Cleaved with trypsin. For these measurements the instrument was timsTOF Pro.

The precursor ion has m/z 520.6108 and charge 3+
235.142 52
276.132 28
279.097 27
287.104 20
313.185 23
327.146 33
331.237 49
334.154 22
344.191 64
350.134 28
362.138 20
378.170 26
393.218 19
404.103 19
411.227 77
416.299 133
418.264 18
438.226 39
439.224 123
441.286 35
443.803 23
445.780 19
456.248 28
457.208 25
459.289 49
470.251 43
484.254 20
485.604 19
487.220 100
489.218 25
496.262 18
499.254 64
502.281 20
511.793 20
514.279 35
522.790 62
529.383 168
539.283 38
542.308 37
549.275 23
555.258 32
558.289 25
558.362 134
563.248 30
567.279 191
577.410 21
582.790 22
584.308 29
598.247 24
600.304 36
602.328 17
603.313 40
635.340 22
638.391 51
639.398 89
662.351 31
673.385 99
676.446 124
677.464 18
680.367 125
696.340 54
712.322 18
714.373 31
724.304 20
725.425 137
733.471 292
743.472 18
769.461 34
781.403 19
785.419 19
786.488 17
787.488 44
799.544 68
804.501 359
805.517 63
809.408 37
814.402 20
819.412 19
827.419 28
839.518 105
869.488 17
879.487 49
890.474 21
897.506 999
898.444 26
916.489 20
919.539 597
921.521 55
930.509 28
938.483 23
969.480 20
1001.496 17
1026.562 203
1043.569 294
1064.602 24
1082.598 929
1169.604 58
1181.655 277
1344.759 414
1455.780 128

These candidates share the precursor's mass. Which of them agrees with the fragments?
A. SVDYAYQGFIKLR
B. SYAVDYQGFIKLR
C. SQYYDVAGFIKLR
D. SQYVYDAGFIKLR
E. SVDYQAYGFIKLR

Option D: SQYVYDAGFIKLR.

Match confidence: 99%
Labelled peaks: 416.30 [y3], 529.38 [y4], 676.45 [y5], 733.47 [y6], 804.50 [y7], 919.54 [y8], 1082.60 [y9], 1181.66 [y10], 787.49 [y7-NH3], 1064.60 [y9-H2O], 1455.78 [y12-NH3], 362.14 [b3-NH3], 276.13 [AGF internal], 350.13 [YDA internal]